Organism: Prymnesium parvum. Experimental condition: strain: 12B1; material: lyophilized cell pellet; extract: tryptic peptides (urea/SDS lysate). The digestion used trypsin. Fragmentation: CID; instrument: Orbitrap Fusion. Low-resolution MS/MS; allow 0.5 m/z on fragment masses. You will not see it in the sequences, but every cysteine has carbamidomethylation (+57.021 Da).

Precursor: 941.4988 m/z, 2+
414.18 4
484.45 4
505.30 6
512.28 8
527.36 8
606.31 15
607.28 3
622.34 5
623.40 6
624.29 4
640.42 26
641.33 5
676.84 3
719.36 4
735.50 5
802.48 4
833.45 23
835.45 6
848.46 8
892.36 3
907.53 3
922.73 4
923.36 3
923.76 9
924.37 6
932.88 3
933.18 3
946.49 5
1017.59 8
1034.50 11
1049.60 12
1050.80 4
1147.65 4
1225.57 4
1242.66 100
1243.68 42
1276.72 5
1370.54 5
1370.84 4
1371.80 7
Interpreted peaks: y5 = 505.30 | y6 +T = 606.31 | y8 +NL = 833.45 | y9 +I = 946.49 | y10 +A = 1017.59 | y12 +PQ = 1242.66 | y13 +Q = 1370.84 | y16^2 +LDA = 835.45 | b5 = 512.28 | b6 +Q = 640.42 | b10 = 1049.60 | b12 +NL = 1276.72 | y12-NH3 = 1225.57 | b6-H2O = 622.34 | b6-NH3 = 623.40 | b8-NH3 = 848.46 | a5 = 484.45 | y6 isotope = 607.28 | b6 isotope = 641.33 | b10 isotope = 1050.80 | y12 isotope = 1243.68
Rank 1: VLLDAQPQAINLTTGDGR
Confidence in the match: 0.99
PTMs: none
Precursor mass error: -6.7 ppm
Matched intensity: 76%
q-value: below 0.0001
From protein: Myosin motor domain-containing protein (AB1Y20_008631, A0AB34IR19)
Organism: Prymnesium parvum
Neutral mass: 1880.983 Da
Stretches of unproven order: V1-L2, L3-A5, P7-Q8, N11-L12, T14-R18